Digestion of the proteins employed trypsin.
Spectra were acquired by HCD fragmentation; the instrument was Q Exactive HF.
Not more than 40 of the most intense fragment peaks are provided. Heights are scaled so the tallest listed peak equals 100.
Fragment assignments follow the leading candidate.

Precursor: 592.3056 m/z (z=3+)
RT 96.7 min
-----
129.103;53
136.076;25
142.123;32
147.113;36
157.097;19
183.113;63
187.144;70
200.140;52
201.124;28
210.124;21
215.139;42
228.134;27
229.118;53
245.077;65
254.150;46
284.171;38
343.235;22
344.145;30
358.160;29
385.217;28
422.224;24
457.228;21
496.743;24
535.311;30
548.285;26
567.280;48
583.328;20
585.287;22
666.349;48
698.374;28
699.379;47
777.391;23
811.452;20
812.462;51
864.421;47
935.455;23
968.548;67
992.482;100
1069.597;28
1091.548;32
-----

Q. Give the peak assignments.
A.
y9 992.482
int(DE) 245.077
int(LD) 229.118
y1-H2O 129.103
a2 200.140
b5-H2O 567.280
b6-H2O 666.349
y7 864.421
y2 284.171
y1 147.113
y10 1091.548
int(DEV) 344.145
int(LDE) 358.160
int(LD-CO) 201.124
y3 385.217
b2 228.134
y4 548.285
imm(Y) 136.076
y9 2+ 496.743
y8 935.455
y6 777.391
b5 585.287
int(VLDE) 457.228
b2-H2O 210.124
int(VG) 157.097

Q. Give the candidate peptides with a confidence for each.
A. QVLDEVVGASTQYTHK
Confidence: 0.99
Likely also present: LTGVIYLSSTK, charge 2, m/z 591.34; its peaks: b2 215.139, y4 422.224, y5 535.311, y6 698.374, y7 811.452